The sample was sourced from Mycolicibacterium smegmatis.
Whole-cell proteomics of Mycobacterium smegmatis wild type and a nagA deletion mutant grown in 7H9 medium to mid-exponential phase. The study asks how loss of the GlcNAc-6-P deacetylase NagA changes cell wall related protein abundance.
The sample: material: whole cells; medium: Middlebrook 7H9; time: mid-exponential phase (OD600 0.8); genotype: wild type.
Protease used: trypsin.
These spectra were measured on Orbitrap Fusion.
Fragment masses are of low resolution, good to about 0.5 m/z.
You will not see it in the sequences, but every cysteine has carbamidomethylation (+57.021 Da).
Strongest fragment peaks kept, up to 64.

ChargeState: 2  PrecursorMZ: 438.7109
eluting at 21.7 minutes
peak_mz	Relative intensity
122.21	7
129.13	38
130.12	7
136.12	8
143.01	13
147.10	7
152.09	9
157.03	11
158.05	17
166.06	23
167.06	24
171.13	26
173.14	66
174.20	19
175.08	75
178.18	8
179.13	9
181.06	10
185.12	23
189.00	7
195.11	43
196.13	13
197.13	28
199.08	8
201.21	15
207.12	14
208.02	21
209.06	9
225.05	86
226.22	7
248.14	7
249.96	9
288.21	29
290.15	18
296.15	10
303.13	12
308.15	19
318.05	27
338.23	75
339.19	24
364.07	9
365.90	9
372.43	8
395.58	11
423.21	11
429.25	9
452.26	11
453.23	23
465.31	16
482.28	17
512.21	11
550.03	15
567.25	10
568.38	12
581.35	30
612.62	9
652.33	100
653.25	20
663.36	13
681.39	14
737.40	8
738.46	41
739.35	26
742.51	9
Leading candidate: SHAVFCR [high, 95%]
Formula: C37H57N13O10S
Monoisotopic mass: 875.4072 Da
Share of listed intensity explained: 29%
Cleavages seen: 4 of 6
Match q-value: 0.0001
Order not shown by the fragments: S1-H2, F5-C6
Labelled peaks:
- y(1)-H2O, 157.03
- y(1), 175.08
- a(2), 197.13
- b(2)-H2O, 207.12
- b(2), 225.05
- b(3), 296.15
- y(3), 482.28
- y(4), 581.35
- y(5), 652.33
- y(5) 13C, 653.25